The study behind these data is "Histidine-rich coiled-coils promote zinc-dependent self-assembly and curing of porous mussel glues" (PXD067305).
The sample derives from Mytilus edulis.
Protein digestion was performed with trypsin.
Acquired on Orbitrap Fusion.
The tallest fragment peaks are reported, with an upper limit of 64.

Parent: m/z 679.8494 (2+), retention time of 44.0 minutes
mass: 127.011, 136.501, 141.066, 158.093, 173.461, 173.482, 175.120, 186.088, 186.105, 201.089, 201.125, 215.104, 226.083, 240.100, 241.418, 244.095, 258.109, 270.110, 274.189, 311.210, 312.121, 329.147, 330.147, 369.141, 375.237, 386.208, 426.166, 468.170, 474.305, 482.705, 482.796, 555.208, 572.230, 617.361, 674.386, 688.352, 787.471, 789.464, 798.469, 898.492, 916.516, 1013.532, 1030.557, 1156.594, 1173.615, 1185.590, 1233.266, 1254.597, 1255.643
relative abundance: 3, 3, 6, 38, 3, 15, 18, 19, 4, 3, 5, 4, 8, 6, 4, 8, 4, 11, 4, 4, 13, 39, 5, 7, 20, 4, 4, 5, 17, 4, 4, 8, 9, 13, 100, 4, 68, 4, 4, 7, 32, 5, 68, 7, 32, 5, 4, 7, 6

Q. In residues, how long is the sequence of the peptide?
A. Residues: 12.

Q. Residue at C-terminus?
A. Arginine, i.e. R.

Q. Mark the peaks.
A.
- y1, 175.120
- y2, 274.189
- y3, 375.237
- y4, 474.305
- y5, 617.361
- y6, 674.386
- y7, 787.471
- y8, 916.516
- y9, 1030.557
- y10, 1173.615
- b2, 186.088
- b3, 329.147
- b5, 572.230
- y9-NH3, 1013.532
- y10-NH3, 1156.594
- b3-NH3, 312.121
- b4-NH3, 426.166
- b5-NH3, 555.208
- a2, 158.093
- int(GE(+14.02)), 201.089
- int(VT), 201.125
- int(AE(+14.02)), 215.104
- int(NE-H2O), 226.083
- int(E(+14.02)N-H2O), 240.100
- int(NE), 244.095
- int(E(+14.02)N), 258.109

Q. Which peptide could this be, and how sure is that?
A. NAE(+14.02)NELGE(+14.02)VTVR
Confidence in the match: 90%

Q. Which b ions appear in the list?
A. b2, b3 and b5.